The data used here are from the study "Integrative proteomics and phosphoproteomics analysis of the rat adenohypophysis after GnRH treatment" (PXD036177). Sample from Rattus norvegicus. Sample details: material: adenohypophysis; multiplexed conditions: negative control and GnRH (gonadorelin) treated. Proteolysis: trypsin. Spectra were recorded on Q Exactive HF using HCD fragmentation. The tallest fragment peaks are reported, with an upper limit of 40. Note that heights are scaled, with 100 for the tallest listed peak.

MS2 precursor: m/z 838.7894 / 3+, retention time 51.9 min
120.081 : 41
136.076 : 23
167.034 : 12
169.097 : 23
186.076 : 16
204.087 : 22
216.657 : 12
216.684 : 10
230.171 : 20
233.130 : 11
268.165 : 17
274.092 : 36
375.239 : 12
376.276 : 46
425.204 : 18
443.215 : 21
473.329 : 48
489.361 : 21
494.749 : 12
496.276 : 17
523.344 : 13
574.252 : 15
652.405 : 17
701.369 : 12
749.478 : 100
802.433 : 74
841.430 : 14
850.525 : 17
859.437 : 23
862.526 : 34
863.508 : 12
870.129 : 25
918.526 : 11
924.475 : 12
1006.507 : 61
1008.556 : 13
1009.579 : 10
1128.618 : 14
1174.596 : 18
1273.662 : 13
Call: (tmt)-GEGLDGTFPAVIDYTPYLK(tmt)
Probability: 0.99
Next best: none in contention
PTMs: a TMT 6/10/11-plex tag on the N-terminus and a TMT 6/10/11-plex tag on K19
Monoisotopic mass: 2513.3459 Da
Error: +0.2 ppm
Matched intensity: 52%
Backbone bonds with an ion: 10 of 18
Observed mass: 2513.346 Da
Stretches of unproven order: G1-D5, G6-T7, P9-A10, D13-Y14, P16-Y17
Labelled peaks:
376.276: y1
489.361: y2
749.478: y4
375.239: y4^2+
850.525: y5
1128.618: y7
701.369: b5
859.437: b7
1006.507: b8
1174.596: b10
1273.662: b11
841.430: b7-H2O
169.097: int. PA
268.165: int. PAV
496.276: int. PAVID
120.081: immonium F
136.076: immonium Y
230.171: tag ion